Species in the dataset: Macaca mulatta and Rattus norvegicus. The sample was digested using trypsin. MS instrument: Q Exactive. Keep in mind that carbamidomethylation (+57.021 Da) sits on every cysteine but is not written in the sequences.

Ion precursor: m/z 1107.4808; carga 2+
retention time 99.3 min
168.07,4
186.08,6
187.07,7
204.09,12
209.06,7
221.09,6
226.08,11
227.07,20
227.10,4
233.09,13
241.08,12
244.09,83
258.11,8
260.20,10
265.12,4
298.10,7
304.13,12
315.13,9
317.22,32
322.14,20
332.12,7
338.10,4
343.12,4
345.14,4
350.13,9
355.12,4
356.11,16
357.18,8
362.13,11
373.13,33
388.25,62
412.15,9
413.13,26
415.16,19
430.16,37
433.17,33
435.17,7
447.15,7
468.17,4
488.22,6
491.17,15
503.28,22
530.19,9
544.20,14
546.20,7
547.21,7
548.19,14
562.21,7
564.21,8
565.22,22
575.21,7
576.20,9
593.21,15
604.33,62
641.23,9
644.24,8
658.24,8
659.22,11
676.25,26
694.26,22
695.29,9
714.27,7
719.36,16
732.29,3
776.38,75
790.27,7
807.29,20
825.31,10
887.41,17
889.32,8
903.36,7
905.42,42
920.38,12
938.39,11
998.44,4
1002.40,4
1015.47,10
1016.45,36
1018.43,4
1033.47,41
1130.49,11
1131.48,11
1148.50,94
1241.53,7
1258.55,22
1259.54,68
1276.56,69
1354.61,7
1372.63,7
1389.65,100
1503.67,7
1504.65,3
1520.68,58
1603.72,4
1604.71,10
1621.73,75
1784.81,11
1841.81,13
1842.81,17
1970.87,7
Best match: DQEGYTMLQDQEGDTDAGLK (99%)
PTMs: none
Calculated monoisotopic mass: 2212.9430 Da
Precursor mass error: +1.8 ppm
What each peak is: 260.20 is y2 +LK, 317.22 is y3 +G, 388.25 is y4 +A, 503.28 is y5 +D, 604.33 is y6 +T, 719.36 is y7 +D, 776.38 is y8 +G, 905.42 is y9 +E, 1033.47 is y10 +Q, 1148.50 is y11 +D, 1276.56 is y12 +Q, 1389.65 is y13 +L, 1520.68 is y14 +M, 1621.73 is y15 +T, 1784.81 is y16 +Y, 1841.81 is y17 +G, 1970.87 is y18 +E, 244.09 is b2 +DQ, 373.13 is b3 +E, 430.16 is b4 +G, 593.21 is b5 +Y, 694.26 is b6 +T, 825.31 is b7 +M, 938.39 is b8 +L, 887.41 is y9-H2O, 1015.47 is y10-H2O, 1016.45 is y10-NH3, 1130.49 is y11-H2O, 1131.48 is y11-NH3, 1258.55 is y12-H2O, 1259.54 is y12-NH3, 1372.63 is y13-NH3, 1503.67 is y14-NH3, 1603.72 is y15-H2O, 1604.71 is y15-NH3, 226.08 is b2-H2O, 227.07 is b2-NH3, 355.12 is b3-H2O, 356.11 is b3-NH3, 412.15 is b4-H2O, 413.13 is b4-NH3, 575.21 is b5-H2O, 576.20 is b5-NH3, 676.25 is b6-H2O, 807.29 is b7-H2O, 920.38 is b8-H2O, 345.14 is a3, 565.22 is a5, 187.07 is internal EG, 221.09 is internal GY, 233.09 is internal TM, 258.11 is internal QE, 265.12 is internal YT, 304.13 is internal GYT-H2O, 315.13 is internal QEG, 322.14 is internal GYT, 332.12 is internal EGY-H2O, 350.13 is internal EGY, 357.18 is internal LQD, 488.22 is internal MLQD, 1842.81 is y17 M+1